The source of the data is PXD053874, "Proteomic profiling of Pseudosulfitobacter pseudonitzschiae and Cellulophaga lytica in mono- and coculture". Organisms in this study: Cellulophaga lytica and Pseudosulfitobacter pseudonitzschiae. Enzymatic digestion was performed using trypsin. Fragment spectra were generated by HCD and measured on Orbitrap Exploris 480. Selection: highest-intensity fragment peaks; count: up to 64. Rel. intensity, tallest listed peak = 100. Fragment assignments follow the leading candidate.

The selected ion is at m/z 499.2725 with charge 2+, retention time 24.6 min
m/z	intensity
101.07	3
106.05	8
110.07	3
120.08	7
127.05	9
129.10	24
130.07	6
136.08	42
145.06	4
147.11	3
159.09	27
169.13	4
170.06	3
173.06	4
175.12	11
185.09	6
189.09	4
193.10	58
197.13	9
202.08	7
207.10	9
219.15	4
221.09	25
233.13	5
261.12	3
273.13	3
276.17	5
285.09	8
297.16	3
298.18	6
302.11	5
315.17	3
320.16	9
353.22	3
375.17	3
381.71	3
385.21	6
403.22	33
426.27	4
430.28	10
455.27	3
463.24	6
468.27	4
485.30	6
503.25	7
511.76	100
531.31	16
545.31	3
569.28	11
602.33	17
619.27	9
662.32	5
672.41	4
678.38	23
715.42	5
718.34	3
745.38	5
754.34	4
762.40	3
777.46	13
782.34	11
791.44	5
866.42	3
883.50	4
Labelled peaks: 106.05 y1, 207.10 y2, 403.22 y4, 531.31 y5, 678.38 y6, 777.46 y7, 221.09 b2, 320.16 b3, 791.44 b7, 189.09 y2-H2O, 385.21 y4-H2O, 193.10 a2, 298.18 int. PVT, 426.27 int. KPVT, 120.08 imm(F), 136.08 imm(Y)
Candidate peptides:
  GYVFKPVTS 99%
Mass error: +2.4 ppm; Share of listed intensity explained: 40%; From protein: UspA domain-containing protein (Celly_1213, F0RG75); Observed mass: 996.530 Da; Specificity: one end was not made by the enzyme; Stretches of unproven order: G1-Y2, P6-V7